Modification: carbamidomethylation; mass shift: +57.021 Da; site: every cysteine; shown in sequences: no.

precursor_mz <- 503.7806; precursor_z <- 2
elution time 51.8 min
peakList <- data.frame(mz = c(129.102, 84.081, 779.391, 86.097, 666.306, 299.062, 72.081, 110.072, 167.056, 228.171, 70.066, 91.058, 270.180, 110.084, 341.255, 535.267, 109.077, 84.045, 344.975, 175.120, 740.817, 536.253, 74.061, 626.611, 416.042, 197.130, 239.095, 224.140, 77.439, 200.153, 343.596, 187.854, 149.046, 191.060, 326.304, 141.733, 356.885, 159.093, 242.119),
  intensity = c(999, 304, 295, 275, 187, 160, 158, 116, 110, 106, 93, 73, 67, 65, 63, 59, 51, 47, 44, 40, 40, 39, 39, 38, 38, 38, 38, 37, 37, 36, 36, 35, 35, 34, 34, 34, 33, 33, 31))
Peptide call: VKLMGTMAR
ID confidence: 0.99
Other contenders: n/a
Elemental formula: C42H79N13O11S2
Theoretical neutral mass: 1005.5463 Da
From protein: Unspecified product (LtaPh_3101100, A0A640KNS9)
Residues: 68-76
Protein's organism: Leishmania tarentolae
Measured neutral mass: 1005.547 Da
Stretches of unproven order: V1-K2, G5-A8
Annotated peaks: 72.081: imm. V, 74.061: imm. T, 84.081: imm. K-NH3, 86.097: imm. L/I, 175.120: y1, 228.171: b2, 341.255: b3, 535.267: y5, 666.306: y6, 779.391: y7

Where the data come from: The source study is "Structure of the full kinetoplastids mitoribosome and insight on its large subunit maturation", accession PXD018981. Species in the dataset: Leishmania tarentolae and Trypanosoma cruzi cruzi. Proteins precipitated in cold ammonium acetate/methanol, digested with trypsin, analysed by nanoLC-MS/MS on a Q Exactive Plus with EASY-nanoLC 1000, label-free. The digestion used trypsin.